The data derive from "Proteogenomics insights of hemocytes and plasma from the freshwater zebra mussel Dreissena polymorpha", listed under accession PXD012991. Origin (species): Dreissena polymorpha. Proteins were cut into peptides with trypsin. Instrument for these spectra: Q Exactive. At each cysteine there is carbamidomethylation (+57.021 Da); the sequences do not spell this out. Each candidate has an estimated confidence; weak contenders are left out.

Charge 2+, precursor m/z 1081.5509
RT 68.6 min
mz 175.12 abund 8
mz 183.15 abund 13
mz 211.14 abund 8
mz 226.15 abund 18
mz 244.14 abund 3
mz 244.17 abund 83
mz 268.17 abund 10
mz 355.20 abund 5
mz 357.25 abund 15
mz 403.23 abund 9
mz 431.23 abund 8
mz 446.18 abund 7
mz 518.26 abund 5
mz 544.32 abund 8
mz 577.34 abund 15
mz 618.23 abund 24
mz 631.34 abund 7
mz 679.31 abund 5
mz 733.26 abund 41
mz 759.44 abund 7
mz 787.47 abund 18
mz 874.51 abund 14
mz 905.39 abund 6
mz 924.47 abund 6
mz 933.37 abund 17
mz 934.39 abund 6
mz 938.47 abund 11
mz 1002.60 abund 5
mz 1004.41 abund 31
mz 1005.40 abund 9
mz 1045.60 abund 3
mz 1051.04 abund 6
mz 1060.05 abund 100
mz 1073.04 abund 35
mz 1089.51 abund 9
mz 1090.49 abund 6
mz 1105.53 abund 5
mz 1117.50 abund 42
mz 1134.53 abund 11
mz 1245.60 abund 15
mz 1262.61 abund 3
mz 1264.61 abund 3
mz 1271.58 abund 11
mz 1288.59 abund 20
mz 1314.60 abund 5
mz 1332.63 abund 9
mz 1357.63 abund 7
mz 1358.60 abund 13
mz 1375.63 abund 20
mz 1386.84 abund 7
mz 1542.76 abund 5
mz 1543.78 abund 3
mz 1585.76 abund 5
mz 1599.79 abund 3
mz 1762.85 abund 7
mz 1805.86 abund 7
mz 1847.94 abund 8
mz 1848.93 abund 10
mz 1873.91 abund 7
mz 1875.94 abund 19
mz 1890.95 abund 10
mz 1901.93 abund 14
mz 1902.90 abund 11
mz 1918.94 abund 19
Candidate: RCEGDDSIAIK[+43.0058]SPIGYLPK - probable
Modifications: carbamylation on K11; Elemental formula: C93H152N26O31S; Error: +1.6 ppm; Cleavages seen: 11 of 18; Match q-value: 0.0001; Protein match: phosphoenolpyruvate carboxykinase (GTP) (DPMN_174514, A0A9D4E6I1); Protein positions: 563-581; Measured neutral mass: 2161.087 Da; Residues whose order the peaks leave open: R1-E3, G4-D5, S7-I8, P13-I14, G15-Y16, P18-K19
Labelled peaks:
244.17  y2
357.25  y3
577.34  y5
787.47  y7
874.51  y8
1045.60  y9
446.18  b3
618.23  b5
733.26  b6
933.37  b8
1004.41  b9
1117.50  b10
1288.59  b11
1375.63  b12
1585.76  b14
1805.86  b16
1918.94  b17
226.15  y2-18
1271.58  b11-17
1357.63  b12-18
1358.60  b12-17
679.31  b12-18^2
1901.93  b17-17
1089.51  a10
1890.95  a17
1073.04  prec-17^2
183.15  PI-28 internal
211.14  PI internal
268.17  PIG internal
355.20  SPIG internal
431.23  PIGY internal
544.32  PIGYL internal